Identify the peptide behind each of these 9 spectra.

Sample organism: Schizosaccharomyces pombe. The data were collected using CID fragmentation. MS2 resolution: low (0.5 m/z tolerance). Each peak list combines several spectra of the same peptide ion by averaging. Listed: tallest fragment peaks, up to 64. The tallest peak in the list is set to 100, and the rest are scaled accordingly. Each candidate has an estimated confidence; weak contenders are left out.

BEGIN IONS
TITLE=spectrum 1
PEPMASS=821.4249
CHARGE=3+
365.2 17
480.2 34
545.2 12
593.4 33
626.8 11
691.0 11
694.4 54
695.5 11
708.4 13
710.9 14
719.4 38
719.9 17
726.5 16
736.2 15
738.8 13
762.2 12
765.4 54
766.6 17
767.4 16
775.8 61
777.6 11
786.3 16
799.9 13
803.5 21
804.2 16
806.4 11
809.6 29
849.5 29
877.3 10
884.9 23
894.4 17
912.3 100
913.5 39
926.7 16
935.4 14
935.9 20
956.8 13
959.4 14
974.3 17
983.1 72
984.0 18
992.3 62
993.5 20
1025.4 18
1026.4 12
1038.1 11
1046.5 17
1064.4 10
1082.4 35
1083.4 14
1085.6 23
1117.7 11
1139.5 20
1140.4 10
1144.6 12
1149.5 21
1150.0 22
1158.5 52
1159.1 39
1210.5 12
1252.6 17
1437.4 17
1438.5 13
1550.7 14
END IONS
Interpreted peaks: 365.2 y3 +AFK, 480.2 y4 +D, 593.4 y5 +I, 694.4 y6 +T, 765.4 y7 +A, 912.3 y8 +F, 1025.4 y9 +I, 1210.5 y11 +QG, 736.2 y13++ +FL, 959.4 y17++, 1046.5 y19++ +SS, 1117.7 y21++ +AA, 545.2 b6, 708.4 b7 +Y, 1139.5 b11, 1252.6 b12 +L, 626.8 b12++, 691.0 b13++ +Q, 719.4 b14++ +G, 1550.7 b15 +I, 775.8 b15++, 849.5 b16++ +F, 884.9 b17++ +A, 935.9 b18++ +T, 1158.5 b22++, 894.4 y8-H2O, 926.7 b18-H2O++, 983.1 b19-H2O++, 1149.5 b22-H2O++, 992.3 b19++ or b10, 1082.4 y10 or y20++, 695.5 y6 isotope, 766.6 y7 isotope, 1026.4 y9 isotope, 1140.4 b11 isotope
Potential peptides:
#1 LDAASSYNAVFLQGIFATIDAFK - 99%
Calculated mass: 2461.2529 Da

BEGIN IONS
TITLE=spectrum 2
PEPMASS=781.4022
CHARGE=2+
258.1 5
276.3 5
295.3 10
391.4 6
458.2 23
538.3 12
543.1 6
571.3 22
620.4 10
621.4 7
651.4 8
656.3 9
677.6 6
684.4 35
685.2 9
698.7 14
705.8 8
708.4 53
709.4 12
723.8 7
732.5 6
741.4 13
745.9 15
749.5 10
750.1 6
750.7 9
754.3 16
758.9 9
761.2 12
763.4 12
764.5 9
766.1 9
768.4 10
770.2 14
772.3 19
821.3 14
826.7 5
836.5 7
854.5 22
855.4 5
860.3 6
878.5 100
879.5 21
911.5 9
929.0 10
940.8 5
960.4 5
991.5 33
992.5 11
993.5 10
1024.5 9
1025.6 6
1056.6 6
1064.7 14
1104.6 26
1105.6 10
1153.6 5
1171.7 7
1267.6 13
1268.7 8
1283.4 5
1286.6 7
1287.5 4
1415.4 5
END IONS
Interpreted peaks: 276.3 y2 +EK, 391.4 y3 +D, 538.3 y4 +F, 651.4 y5 +L, 708.4 y6 +G, 878.5 y8 +GL, 991.5 y9 +I, 1104.6 y10 +L, 1267.6 y11 +Y, 458.2 b3 +M[Oxidation]FY, 571.3 b4 +L, 684.4 b5 +I, 741.4 b6 +G, 854.5 b7 +L, 911.5 b8 +G, 1024.5 b9 +L, 1171.7 b10 +F, 1286.6 b11 +D, 258.1 y2-H2O, 836.5 b7-H2O, 1153.6 b10-H2O, 656.3 a5, 772.3 precursor-H2O++, 709.4 y6 isotope, 855.4 b7 isotope, 879.5 y8 isotope, 992.5 y9 isotope, 1025.6 b9 isotope, 1105.6 y10 isotope, 1287.5 b11 isotope
Potential peptides:
#1 M[Oxidation]FYLIGLGLFDEK - 99%
Calculated mass: 1560.7898 Da

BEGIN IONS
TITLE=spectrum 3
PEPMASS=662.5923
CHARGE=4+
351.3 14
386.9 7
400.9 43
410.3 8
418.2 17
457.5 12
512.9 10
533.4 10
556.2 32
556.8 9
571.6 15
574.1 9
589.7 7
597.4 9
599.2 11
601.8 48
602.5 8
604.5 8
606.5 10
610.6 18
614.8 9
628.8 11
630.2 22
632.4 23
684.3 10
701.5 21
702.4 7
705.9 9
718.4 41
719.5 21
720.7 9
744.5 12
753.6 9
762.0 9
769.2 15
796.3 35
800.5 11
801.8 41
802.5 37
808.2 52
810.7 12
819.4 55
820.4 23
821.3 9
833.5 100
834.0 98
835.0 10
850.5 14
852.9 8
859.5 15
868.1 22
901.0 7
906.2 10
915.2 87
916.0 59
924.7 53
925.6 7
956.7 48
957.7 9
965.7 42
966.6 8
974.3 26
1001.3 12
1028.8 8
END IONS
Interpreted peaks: 418.2 y4, 533.4 y5 +D, 718.4 y7 +AN, 819.4 y8 +T, 410.3 y8++, 868.1 y16++, 924.7 y17++ +I, 974.3 y18++ +V, 602.5 b5, 351.3 b6++ +V, 800.5 b7 +V, 400.9 b7++, 457.5 b8++ +I, 571.6 b10++ +DI, 769.2 b14++, 833.5 b15++ +E, 915.2 b16++ +Y, 965.7 b17++ +T, 1001.3 b18++ +A, 956.7 b17-H2O++, 556.2 b15+++ or y10++, 719.5 y7 isotope, 820.4 y8 isotope
Potential peptides:
#1 ILHTHVVIDISHGNEYTANDSLAK - 99%
Calculated mass: 2646.3402 Da

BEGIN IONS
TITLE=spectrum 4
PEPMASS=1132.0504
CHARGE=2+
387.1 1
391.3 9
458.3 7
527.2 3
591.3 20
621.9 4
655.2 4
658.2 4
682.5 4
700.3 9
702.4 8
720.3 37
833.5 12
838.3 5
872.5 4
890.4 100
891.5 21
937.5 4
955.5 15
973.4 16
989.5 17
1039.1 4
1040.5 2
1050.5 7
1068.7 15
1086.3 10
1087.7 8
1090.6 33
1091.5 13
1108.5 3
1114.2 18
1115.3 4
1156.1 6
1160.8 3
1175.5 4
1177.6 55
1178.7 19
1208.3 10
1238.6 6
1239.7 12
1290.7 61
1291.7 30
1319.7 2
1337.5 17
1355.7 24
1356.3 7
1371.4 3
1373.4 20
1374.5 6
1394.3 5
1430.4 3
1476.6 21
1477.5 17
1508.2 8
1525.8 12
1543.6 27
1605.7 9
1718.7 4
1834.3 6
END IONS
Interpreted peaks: 391.3 y3 +SER, 591.3 y5 +AE, 720.3 y6 +E, 833.5 y7 +I, 890.4 y8 +G, 989.5 y9 +V, 1090.6 y10 +T, 1177.6 y11 +S, 1290.7 y12 +L, 1476.6 y14 +SV, 1605.7 y15 +E, 658.2 b7, 973.4 b10 +ESV, 702.4 y6-H2O, 872.5 y8-H2O, 527.2 b6-H2O, 955.5 b10-H2O, 1355.7 b14-H2O, 1525.8 b16-H2O, 891.5 y8 isotope, 1091.5 y10 isotope, 1178.7 y11 isotope, 1291.7 y12 isotope, 1477.5 y14 isotope
Potential peptides:
#1 SPSASDIESVLSTVGIEAESER - 99%
Calculated mass: 2262.0863 Da

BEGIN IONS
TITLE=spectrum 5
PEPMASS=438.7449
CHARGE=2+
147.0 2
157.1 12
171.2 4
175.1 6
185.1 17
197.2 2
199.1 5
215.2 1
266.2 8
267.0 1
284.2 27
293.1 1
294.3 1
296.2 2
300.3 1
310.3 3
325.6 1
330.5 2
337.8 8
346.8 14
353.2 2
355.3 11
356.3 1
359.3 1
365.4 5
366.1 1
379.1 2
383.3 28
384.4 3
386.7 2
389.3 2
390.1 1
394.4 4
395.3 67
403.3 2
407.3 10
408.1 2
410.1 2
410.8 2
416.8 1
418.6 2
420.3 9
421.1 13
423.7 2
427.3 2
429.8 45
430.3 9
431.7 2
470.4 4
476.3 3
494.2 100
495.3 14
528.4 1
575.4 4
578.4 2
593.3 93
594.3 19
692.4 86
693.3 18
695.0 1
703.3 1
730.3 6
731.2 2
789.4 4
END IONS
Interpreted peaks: 310.3 y2 +YK, 407.3 y3 +P, 494.2 y4 +S, 593.3 y5 +V, 692.4 y6 +V, 346.8 y6++, 789.4 y7 +P, 395.3 y7++, 185.1 b2 +SP, 284.2 b3 +V, 383.3 b4 +V, 470.4 b5 +S, 730.3 b7 +PY, 389.3 y3-H2O, 476.3 y4-H2O, 575.4 y5-H2O, 337.8 y6-H2O++, 266.2 b3-H2O, 157.1 a2, 355.3 a4, 429.8 precursor-H2O++, 384.4 b4 isotope, 408.1 y3 isotope, 495.3 y4 isotope, 594.3 y5 isotope, 693.3 y6 isotope, 731.2 b7 isotope
Potential peptides:
#1 SPVVSPYK - 99%
Calculated mass: 875.4753 Da

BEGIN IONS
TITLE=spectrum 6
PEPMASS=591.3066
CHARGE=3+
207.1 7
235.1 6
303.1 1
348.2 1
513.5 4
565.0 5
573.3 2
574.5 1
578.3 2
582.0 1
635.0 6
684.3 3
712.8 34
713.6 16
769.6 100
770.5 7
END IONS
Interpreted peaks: 578.3 y9++, 635.0 y10++ +L, 684.3 y11++ +V, 712.8 y12++ +G, 769.6 y13++ +I, 513.5 y13+++, 235.1 b2 +SF, 348.2 b3 +I, 207.1 a2
Potential peptides:
#1 SFIGVLDIYGFEHFK - 90%
Calculated mass: 1770.8981 Da

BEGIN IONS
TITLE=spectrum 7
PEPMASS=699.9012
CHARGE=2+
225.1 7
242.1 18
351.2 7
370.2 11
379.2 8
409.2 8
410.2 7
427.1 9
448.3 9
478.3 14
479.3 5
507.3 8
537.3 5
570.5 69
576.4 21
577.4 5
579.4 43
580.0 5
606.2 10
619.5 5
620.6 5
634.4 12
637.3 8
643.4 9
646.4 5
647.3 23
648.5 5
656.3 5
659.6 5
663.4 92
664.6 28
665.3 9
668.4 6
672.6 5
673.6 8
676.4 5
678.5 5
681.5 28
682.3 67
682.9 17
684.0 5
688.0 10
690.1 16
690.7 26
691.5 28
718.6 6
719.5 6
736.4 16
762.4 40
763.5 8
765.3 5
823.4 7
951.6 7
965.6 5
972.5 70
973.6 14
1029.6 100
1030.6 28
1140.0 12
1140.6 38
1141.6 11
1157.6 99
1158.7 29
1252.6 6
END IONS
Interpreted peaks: 448.3 y4, 576.4 y6 +GA, 663.4 y7 +S, 762.4 y8 +V, 972.5 y10 +PI, 1029.6 y11 +G, 1157.6 y12 +Q, 579.4 y12++, 643.4 y13++ +Q, 242.1 b2 +LQ, 370.2 b3 +Q, 427.1 b4 +G, 637.3 b6 +PI, 736.4 b7 +V, 823.4 b8 +S, 951.6 b10 +GA, 1252.6 b13 +STL, 646.4 y7-NH3, 1140.6 y12-NH3, 634.4 y13-H2O++, 225.1 b2-NH3, 409.2 b4-H2O, 507.3 b5-NH3, 719.5 b7-NH3, 690.7 precursor-H2O++, 577.4 y6 isotope, 664.6 y7 isotope, 763.5 y8 isotope, 973.6 y10 isotope, 1030.6 y11 isotope, 1141.6 y12-NH3 isotope, 1158.7 y12 isotope
Potential peptides:
#1 LQQGPIVSGASTLK - 99%
Calculated mass: 1397.7878 Da

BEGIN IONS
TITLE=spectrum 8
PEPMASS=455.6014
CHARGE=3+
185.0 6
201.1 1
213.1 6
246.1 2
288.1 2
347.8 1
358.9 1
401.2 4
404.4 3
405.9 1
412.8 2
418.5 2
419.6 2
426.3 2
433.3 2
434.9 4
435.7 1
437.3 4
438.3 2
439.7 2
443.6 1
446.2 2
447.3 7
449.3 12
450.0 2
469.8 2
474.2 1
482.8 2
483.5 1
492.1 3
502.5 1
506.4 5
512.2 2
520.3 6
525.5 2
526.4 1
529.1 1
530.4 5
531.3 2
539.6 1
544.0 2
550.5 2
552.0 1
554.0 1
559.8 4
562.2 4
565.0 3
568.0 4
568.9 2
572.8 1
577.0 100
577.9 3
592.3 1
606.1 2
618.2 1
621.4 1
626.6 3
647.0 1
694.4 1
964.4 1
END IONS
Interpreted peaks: 288.1 y2 +IR, 401.2 y3 +L, 577.0 y10++, 213.1 b2 +LV, 418.5 b8++, 449.3 precursor-H2O+++
Potential peptides:
#1 LVLGHDSLELIR - 99%
Calculated mass: 1363.7823 Da

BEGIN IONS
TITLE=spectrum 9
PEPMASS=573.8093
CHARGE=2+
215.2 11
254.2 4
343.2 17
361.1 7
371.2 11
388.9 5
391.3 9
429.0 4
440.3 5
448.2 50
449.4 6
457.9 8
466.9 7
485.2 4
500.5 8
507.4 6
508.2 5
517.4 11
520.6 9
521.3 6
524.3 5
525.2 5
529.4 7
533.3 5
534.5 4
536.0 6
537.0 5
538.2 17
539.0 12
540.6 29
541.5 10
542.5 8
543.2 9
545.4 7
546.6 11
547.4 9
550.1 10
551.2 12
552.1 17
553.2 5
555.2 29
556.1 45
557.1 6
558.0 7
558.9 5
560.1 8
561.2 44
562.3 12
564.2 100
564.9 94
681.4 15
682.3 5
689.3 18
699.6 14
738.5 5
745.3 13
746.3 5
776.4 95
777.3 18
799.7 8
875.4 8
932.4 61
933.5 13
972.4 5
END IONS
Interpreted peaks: 391.3 y3 +TDR, 448.2 y4 +G, 561.2 y5 +L, 689.3 y6 +Q, 776.4 y7 +S, 388.9 y7++, 875.4 y8 +V, 932.4 y9 +G, 466.9 y9++, 517.4 y10++ +T, 215.2 b2 +LT, 371.2 b4 +GV, 972.4 b10, 457.9 y9-H2O++, 254.2 b3-H2O, 440.3 b5-H2O, 681.4 b7-H2O, 738.5 b8-H2O, 343.2 a4, 564.9 precursor-H2O++, 449.4 y4 isotope, 562.3 y5 isotope, 777.3 y7 isotope, 933.5 y9 isotope
Potential peptides:
#1 LTGVSQLGTDR - 99%
Calculated mass: 1145.6041 Da